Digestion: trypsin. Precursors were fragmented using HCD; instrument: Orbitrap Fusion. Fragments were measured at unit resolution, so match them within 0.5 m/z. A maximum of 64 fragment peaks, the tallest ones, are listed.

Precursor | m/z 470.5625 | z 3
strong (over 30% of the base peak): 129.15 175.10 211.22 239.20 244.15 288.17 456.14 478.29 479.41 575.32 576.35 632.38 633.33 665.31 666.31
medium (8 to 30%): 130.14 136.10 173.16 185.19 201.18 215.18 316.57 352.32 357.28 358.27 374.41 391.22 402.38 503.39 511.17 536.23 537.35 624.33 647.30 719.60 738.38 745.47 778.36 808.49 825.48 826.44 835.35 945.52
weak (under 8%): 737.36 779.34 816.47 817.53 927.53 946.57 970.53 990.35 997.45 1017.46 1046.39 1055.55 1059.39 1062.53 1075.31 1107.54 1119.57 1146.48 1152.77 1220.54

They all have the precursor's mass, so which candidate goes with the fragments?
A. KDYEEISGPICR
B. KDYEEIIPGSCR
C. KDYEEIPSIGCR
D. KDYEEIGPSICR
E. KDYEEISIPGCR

Option D, KDYEEIGPSICR.

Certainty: firm, 99%
Labelled peaks: y1 (175.10) | y3 (391.22) | y4 (478.29) | y5 (575.32) | y5 2+ (288.17) | y6 (632.38) | y6 2+ (316.57) | y7 (745.47) | b2 (244.15) | b4 (536.23) | b5 (665.31) | b6 (778.36) | b7 (835.35) | b5-H2O (647.30) | imm Y (136.10) | y4 M+1 (479.41) | y5 M+1 (576.35) | y6 M+1 (633.33) | b5 M+1 (666.31)